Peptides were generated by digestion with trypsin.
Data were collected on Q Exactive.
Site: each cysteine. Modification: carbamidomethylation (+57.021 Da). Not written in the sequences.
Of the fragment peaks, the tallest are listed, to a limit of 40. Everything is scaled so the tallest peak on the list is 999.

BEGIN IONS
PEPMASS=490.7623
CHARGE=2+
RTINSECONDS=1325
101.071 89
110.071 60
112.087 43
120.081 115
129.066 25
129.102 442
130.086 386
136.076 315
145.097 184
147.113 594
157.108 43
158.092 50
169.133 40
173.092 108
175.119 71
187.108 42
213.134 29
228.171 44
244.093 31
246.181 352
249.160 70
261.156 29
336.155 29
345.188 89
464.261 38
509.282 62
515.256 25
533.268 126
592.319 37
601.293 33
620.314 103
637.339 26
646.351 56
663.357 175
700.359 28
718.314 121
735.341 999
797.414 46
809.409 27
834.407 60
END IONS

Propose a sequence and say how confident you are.
RTSFQDVK
Estimated confidence: probable

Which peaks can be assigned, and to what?
ion	m/z
b6	735.341
y1	147.113
y1-H2O	129.102
y1-NH3	130.086
y2	246.181
b6-NH3	718.314
imm(F)	120.081
b5	620.314
imm(Q)	101.071
b3	345.188
b7	834.407
y2-H2O	228.171
imm(R-NH3)	112.087
a5	592.319
int. QD	244.093
int. TSF	336.155